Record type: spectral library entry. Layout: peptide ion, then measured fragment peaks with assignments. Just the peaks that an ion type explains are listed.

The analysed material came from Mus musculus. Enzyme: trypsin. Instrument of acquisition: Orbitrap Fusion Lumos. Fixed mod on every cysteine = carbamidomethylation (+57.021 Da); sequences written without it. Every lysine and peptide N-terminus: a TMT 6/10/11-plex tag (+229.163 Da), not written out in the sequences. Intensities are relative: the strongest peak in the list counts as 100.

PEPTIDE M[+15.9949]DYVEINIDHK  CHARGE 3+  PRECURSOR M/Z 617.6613
513.334,"100" = y2;
376.275,"69" = y1;
230.170,"55" = cleaved tag;
819.408,"47" = b5-CH4SO;
628.361,"36" = y3;
591.297,"29" = b3-CH4SO;
883.406,"28" = b5;
655.295,"26" = b3;
428.233,"23" = b2-CH4SO;
690.365,"21" = b4-CH4SO;
754.364,"16" = b4;
492.232,"14" = b2;
110.071,"13" = imm H;
855.488,"12" = y5;
741.444,"11" = y4;
314.684,"11" = y3^2;
136.075,"10" = imm Y;
1046.536,"9" = b7-CH4SO;
371.226,"9" = y4^2;
1110.532,"8" = b7;
596.663,"8" = prec-CH4SO^3 isotope;
932.492,"8" = b6-CH4SO;
627.300,"7" = a3;
228.134,"7" = int IN;
102.055,"6" = imm E;
996.489,"6" = b6;
200.139,"5" = int IN-CO;
1274.640,"4" = b9-CH4SO;
253.093,"4" = int DH;
596.329,"4" = prec-CH4SO^3;
362.219,"3" = y4-H2O^2
Posterior probability: 99%

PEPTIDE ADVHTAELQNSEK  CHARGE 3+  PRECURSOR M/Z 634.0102
416.234,"100" = b2;
515.302,"85" = b3;
652.361,"83" = b4;
953.487,"72" = b7;
230.170,"58" = cleaved tag;
376.275,"56" = y1;
753.408,"50" = b5;
735.398,"50" = b5-H2O;
706.392,"45" = y4;
592.350,"41" = y3;
110.071,"29" = imm H;
806.435,"28" = b6-H2O;
624.366,"28" = a4;
505.318,"24" = y2;
824.445,"24" = b6;
935.477,"19" = b7-H2O;
817.426,"19" = y5-NH3;
834.451,"17" = y5;
487.307,"15" = a3;
689.366,"13" = y4-NH3;
925.494,"13" = a7;
947.533,"10" = y6;
173.092,"9" = int TA;
1066.573,"9" = b8;
725.415,"7" = a5;
302.134,"7" = int TAE;
237.135,"7" = int VH;
816.442,"6" = y5-H2O;
1048.562,"6" = b8-H2O;
338.182,"5" = int VHT;
145.097,"5" = int TA-CO;
1076.577,"4" = y7;
301.207,"4" = b1
Posterior probability: 99%

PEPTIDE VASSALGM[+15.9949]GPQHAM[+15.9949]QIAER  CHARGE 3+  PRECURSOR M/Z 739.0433
230.170,"100" = cleaved tag;
815.482,"88" = b7;
770.415,"76" = y7-CH4SO;
699.378,"66" = y6-CH4SO;
907.475,"64" = y8-CH4SO;
175.118,"57" = y1;
574.339,"55" = b4;
758.461,"48" = b6;
110.071,"37" = imm H;
301.243,"37" = a1;
955.540,"33" = b9-CH4SO;
375.198,"31" = y3;
898.519,"30" = b8-CH4SO;
616.340,"25" = y5;
717.711,"22" = prec-CH4SO^3;
971.471,"21" = y8;
400.275,"19" = b2;
487.306,"18" = b3;
834.412,"18" = y7;
556.329,"17" = b4-H2O;
1180.652,"16" = b11-CH4SO;
1019.533,"15" = b9;
627.365,"14" = b5-H2O;
546.344,"14" = a4;
329.238,"14" = b1;
488.284,"14" = y4;
158.092,"12" = y1-NH3;
763.375,"11" = y6;
1035.531,"11" = y9-CH4SO;
730.467,"11" = a6
Posterior probability: 99%

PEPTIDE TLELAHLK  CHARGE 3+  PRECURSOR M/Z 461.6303
573.344,"100" = b3;
489.359,"76" = y2;
376.275,"62" = y1;
110.071,"57" = imm H;
686.427,"51" = b4;
757.464,"40" = b5;
626.418,"34" = y3;
230.170,"24" = cleaved tag;
444.301,"23" = b2;
545.349,"15" = a3;
223.155,"10" = int HL-CO;
658.433,"10" = a4;
251.150,"6" = int HL;
416.306,"6" = a2;
209.103,"6" = int AH;
697.454,"5" = y4;
729.470,"5" = a5;
181.108,"3" = int AH-CO;
303.222,"3" = a1;
426.291,"2" = b2-H2O;
322.187,"2" = int LAH;
102.055,"2" = imm E;
349.231,"2" = y4^2;
555.333,"2" = b3-H2O;
243.134,"2" = int LE;
447.766,"1" = b6^2;
359.248,"1" = y1-NH3;
668.416,"1" = b4-H2O;
810.539,"1" = y5
Posterior probability: 99%

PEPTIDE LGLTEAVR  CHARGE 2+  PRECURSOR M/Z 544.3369
230.169,"100" = cleaved tag;
175.118,"92" = y1;
743.449,"85" = b5;
814.486,"75" = b6;
745.419,"53" = y7;
345.224,"37" = y3;
343.254,"34" = b1;
614.406,"33" = b4;
513.358,"28" = b3;
315.259,"26" = a1;
400.275,"23" = b2;
715.453,"21" = a5;
158.092,"20" = y1-NH3;
596.396,"18" = b4-H2O;
257.160,"16" = y2-NH3;
575.313,"14" = y5;
485.363,"12" = a3;
688.398,"11" = y6;
786.492,"11" = a6;
535.332,"9" = prec-H2O^2;
725.440,"8" = b5-H2O;
328.197,"8" = y3-NH3;
302.134,"8" = int TEA;
171.112,"7" = int GL;
401.203,"6" = int GLTE;
796.479,"6" = b6-H2O;
102.055,"6" = imm E;
112.087,"5" = imm R-NH3;
474.267,"5" = y4
Posterior probability: 99%

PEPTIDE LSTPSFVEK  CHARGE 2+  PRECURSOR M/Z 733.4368
230.170,"100" = cleaved tag;
430.285,"35" = b2;
376.275,"20" = y1;
531.333,"14" = b3;
315.259,"13" = a1;
343.254,"11" = b1;
935.538,"11" = y6;
505.317,"9" = y2;
604.386,"6" = y3;
503.338,"6" = a3;
402.291,"5" = a2;
487.307,"4" = y2-H2O;
412.275,"4" = b2-H2O;
1123.619,"3" = y8;
513.323,"3" = b3-H2O;
862.485,"3" = b6;
314.150,"3" = int PSF-H2O;
751.455,"2" = y4;
838.484,"2" = y5;
961.556,"2" = b7;
332.160,"2" = int PSF
Posterior probability: 99%